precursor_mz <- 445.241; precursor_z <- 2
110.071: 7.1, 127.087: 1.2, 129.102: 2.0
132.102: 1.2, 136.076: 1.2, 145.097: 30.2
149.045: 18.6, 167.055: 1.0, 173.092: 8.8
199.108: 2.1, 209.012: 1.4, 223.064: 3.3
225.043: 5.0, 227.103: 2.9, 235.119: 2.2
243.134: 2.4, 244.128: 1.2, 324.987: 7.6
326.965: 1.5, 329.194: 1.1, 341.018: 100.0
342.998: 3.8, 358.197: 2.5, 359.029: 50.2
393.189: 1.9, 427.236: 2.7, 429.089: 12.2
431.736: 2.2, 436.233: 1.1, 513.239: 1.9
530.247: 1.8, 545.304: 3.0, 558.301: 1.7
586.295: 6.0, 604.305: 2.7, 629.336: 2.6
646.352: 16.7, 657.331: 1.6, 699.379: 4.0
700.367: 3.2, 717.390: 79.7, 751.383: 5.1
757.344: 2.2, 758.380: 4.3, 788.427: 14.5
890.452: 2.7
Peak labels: 132.102 y1 +L, 545.304 y4 +RQE, 646.352 y5 +T, 717.390 y6 +A, 788.427 y7 +A, 173.092 b2 +TA, 244.128 b3 +A, 629.336 b6 +TRQ, 758.380 b7 +E, 243.134 y2-H2O, 699.379 y6-H2O, 700.367 y6-NH3, 145.097 a2, 436.233 parent-H2O++, 329.194 internal ATR
Best candidate: TAATRQEL
How sure: 99%
Formula: C36H64N12O14 | Calculated mass: 888.4665 Da | Matched intensity: 40% | Bonds covered: 6 of 7 | Precursor neutral mass: 888.467 Da | Order taken from the database: R5-Q6

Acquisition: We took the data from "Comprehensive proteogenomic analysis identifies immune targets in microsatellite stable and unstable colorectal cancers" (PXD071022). Sample source (organism): Homo sapiens. Recorded for this sample: material: primary tumor tissue (colon); clinical group: colorectal adenocarcinoma; extract: HLA class I peptides (W6/32 immunoprecipitation). Prep note: protease digestion skipped. Instrument for these spectra: Orbitrap Ascend.